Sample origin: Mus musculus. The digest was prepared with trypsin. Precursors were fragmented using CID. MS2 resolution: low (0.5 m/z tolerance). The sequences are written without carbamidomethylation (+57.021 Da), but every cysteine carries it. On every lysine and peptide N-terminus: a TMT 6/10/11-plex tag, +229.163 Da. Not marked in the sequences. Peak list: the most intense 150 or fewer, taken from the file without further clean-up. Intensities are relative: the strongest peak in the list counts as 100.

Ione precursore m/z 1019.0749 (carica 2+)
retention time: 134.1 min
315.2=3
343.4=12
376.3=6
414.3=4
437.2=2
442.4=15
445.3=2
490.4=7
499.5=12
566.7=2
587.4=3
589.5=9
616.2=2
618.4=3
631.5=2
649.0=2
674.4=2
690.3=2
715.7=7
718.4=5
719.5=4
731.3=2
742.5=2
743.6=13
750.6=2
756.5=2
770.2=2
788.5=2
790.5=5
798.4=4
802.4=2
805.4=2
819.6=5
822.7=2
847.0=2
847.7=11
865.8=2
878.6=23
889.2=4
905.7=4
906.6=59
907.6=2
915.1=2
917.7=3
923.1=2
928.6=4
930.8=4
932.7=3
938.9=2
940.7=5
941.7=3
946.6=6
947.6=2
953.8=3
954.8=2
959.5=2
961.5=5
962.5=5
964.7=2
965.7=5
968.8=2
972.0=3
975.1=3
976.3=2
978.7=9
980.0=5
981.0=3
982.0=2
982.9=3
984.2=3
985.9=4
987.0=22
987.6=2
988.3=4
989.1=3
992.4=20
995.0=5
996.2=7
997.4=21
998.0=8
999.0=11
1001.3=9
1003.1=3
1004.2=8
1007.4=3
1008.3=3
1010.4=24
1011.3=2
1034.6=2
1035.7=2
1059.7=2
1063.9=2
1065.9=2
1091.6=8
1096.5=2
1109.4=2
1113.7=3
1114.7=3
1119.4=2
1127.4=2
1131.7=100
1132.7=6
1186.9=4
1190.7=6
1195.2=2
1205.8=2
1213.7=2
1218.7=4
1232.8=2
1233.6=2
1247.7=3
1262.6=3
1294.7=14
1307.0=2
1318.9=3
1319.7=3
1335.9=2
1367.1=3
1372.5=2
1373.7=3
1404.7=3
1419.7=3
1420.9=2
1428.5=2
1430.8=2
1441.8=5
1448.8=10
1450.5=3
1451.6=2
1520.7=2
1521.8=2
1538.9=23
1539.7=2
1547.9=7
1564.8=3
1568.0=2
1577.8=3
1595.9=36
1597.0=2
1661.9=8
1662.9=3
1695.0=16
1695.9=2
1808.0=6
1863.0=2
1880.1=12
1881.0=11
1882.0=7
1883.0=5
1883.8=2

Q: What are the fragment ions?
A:
y1 +K	376.3
y2 +N	490.4
y3 +V	589.5
y5 +TE	819.6
y7 +QS	1034.6
y8 +P	1131.7
y9 +Y	1294.7
y10 +F	1441.8
y11 +P	1538.9
y12 +G	1595.9
y13 +V	1695.0
b1 +L	343.4
b2 +V	442.4
b3 +G	499.5
b5 +PF	743.6
b9	1218.7
b11 +TE	1448.8
b12 +V	1547.9
b13 +N	1661.9
y12-H2O	1577.8
b11-H2O	1430.8
a1	315.2
a2	414.3
a6	878.6
a9	1190.7
y6 or b6	906.6
parent-H2O²⁺	1010.4
y8 isotope	1132.7
y11 isotope	1539.7
y12 isotope	1597.0
b13 isotope	1662.9
y13 isotope	1695.9

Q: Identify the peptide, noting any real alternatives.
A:
1. LVGPFYPQSTEVNK: 99%

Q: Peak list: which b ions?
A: b1, b2, b3, b5, b9, b11, b12 and b13.